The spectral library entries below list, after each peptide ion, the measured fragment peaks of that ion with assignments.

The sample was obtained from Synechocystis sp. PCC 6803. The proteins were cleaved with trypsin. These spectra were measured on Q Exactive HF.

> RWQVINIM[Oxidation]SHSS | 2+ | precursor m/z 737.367
  mz:110.072 ab:100 H immonium
  mz:120.081 ab:26
  mz:136.076 ab:7
  mz:157.108 ab:9
  mz:158.964 ab:28
  mz:179.092 ab:8
  mz:197.103 ab:21
  mz:225.098 ab:27
  mz:233.165 ab:35
  mz:248.160 ab:18
  mz:261.160 ab:23
  mz:303.229 ab:27
  mz:303.250 ab:9
  mz:312.130 ab:19 y_3-H2O
  mz:330.141 ab:20 y_3
  mz:360.913 ab:30
  mz:376.219 ab:9
  mz:378.925 ab:50
  mz:396.936 ab:6
  mz:399.161 ab:6 y_4-H2O
  mz:399.223 ab:8 b_6^2
  mz:417.171 ab:14 y_4
  mz:454.900 ab:7
  mz:455.764 ab:6 b_7^2
  mz:472.912 ab:54
  mz:489.303 ab:21
  mz:550.869 ab:8
  mz:566.843 ab:17
  mz:570.315 ab:8 b_4
  mz:586.803 ab:7
  mz:588.372 ab:8
  mz:595.332 ab:23
  mz:604.815 ab:9
  mz:609.329 ab:7
  mz:622.812 ab:6
  mz:627.335 ab:29
  mz:632.324 ab:7 b_10-H2O^2
  mz:638.851 ab:7
  mz:641.331 ab:6 b_10^2
  mz:641.831 ab:8 b_10^2 M+1
  mz:643.840 ab:8
  mz:644.853 ab:19
  mz:652.843 ab:29
  mz:660.828 ab:16
  mz:661.850 ab:8
  mz:662.339 ab:6
  mz:683.398 ab:24 b_5
  mz:684.844 ab:22 b_11^2
  mz:687.358 ab:10
  mz:687.850 ab:9
  mz:696.363 ab:42
  mz:705.368 ab:81 parent-CH4SO^2
  mz:719.859 ab:8
  mz:728.364 ab:35 parent-H2O^2
  mz:797.443 ab:29 b_6
  mz:830.470 ab:17
  mz:882.527 ab:24 a_7
  mz:910.524 ab:23 b_7
  mz:958.528 ab:7
  mz:993.560 ab:19 b_8-CH4SO
  mz:1057.566 ab:35 b_8
  mz:1080.593 ab:25 b_9-CH4SO
  mz:1144.592 ab:32 b_9
  mz:1215.627 ab:16
Confidence: 0.99

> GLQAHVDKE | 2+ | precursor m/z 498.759
  mz:101.071 ab:37 Q immonium
  mz:104.621 ab:12
  mz:106.616 ab:10
  mz:129.103 ab:17
  mz:143.118 ab:90 a_2
  mz:158.964 ab:100
  mz:159.678 ab:9
  mz:168.121 ab:8
  mz:171.113 ab:12 b_2
  mz:209.102 ab:9
  mz:210.843 ab:67
  mz:221.460 ab:8
  mz:290.948 ab:34
  mz:303.234 ab:65
  mz:303.252 ab:11
  mz:308.958 ab:56
  mz:325.880 ab:44
  mz:337.162 ab:15
  mz:367.837 ab:13
  mz:378.924 ab:42
  mz:385.848 ab:57
  mz:387.890 ab:9
  mz:387.951 ab:8
  mz:391.183 ab:17 y_3
  mz:399.806 ab:9
  mz:401.985 ab:15
  mz:402.944 ab:81
  mz:402.974 ab:18
  mz:403.852 ab:17
  mz:404.700 ab:8 y_7-H2O^2
  mz:405.901 ab:19
  mz:420.954 ab:10
  mz:421.795 ab:9
  mz:454.898 ab:11
  mz:472.911 ab:16
  mz:479.844 ab:16
  mz:480.839 ab:10
  mz:481.876 ab:19
  mz:490.253 ab:12 y_4
  mz:515.806 ab:11
  mz:516.879 ab:11
  mz:627.304 ab:13 y_5
  mz:698.349 ab:13 y_6
Confidence: 0.99